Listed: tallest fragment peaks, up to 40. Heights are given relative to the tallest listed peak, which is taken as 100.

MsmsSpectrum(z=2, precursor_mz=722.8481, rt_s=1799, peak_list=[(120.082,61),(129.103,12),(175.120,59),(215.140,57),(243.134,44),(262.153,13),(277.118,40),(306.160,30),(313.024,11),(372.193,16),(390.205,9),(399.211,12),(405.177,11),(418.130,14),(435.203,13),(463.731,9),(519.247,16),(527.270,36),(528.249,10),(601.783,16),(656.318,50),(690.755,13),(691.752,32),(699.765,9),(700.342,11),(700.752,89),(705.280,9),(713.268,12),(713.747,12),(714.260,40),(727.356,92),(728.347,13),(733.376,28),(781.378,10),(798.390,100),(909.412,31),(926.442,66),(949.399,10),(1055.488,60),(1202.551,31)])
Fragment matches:
120.08: F immonium
175.12: y1+
215.14: a2+
243.13: b2+
262.15: y2+
277.12: internal-FE
372.19: b3-H2O+
390.21: b3+
399.21: y3+
405.18: internal-FEQ
463.73: y8++
519.25: b4+
527.27: y4+
528.25: y9++
601.78: y10++
656.32: y5+
700.34: b6-H2O+
727.36: y6+
798.39: y7+
909.41: y8-NH3+
926.44: y8+
1055.49: y9+
1202.55: y10+
Candidate: ELFEQAAEQHSR
Reliability: 99%
Theoretical neutral mass: 1443.6743 Da
Backbone bonds with an ion: 10 of 11
Taxon: Homo sapiens

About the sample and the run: The sample originates from Homo sapiens. Proteins were proteolysed with trypsin. How were the ions fragmented? By HCD.